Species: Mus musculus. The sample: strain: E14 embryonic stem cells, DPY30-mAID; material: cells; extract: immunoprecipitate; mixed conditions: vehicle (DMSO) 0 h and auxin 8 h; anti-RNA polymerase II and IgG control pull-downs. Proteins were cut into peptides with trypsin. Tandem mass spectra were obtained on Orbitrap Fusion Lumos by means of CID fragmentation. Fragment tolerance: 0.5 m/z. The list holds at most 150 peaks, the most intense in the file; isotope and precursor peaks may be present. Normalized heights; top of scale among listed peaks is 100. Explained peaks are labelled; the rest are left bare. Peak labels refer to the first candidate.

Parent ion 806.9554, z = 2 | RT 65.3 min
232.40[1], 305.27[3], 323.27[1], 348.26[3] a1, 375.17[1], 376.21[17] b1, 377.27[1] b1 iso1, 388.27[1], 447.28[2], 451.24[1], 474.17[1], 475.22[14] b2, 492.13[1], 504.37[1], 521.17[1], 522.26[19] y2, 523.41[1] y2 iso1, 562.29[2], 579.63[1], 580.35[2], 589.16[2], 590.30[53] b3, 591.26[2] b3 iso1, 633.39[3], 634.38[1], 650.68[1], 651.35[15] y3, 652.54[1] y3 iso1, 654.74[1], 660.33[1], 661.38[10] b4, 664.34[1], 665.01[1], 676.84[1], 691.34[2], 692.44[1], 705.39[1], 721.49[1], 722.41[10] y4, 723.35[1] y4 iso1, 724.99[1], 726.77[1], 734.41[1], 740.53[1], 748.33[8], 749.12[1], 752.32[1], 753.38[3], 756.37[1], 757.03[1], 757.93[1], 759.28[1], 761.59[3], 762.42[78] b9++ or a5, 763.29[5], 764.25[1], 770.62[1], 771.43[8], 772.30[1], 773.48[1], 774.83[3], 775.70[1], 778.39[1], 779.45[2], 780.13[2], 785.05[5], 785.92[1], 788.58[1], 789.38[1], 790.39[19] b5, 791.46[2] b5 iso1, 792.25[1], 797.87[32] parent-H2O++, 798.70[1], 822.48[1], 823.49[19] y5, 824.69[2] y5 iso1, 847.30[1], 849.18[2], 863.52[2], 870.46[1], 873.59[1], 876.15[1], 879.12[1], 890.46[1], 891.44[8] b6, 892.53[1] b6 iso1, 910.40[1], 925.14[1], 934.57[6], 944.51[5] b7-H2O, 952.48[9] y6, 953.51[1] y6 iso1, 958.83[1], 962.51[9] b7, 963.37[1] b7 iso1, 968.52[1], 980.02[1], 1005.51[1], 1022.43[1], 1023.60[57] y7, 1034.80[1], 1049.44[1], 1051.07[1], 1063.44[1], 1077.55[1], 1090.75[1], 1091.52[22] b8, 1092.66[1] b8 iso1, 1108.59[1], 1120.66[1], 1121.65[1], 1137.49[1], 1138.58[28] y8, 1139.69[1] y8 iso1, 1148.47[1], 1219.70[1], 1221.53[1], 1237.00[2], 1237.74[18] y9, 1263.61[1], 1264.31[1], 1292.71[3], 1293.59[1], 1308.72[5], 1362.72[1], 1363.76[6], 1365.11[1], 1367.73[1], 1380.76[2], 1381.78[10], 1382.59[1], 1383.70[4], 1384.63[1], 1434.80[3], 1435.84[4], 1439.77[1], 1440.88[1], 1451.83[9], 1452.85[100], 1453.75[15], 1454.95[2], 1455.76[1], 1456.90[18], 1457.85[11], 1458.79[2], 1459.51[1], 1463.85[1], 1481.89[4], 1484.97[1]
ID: (tmtpro)-AVDAETAEK(tmtpro)A
Assignment confidence: 0.99
Elemental formula: C57[13C]14H119N13[15N]4O24 | Error: -0.2 ppm | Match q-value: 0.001 | Precursor neutral mass: 1611.896 Da | Termini: one end was not made by the enzyme | Order not shown by the fragments: K9-A10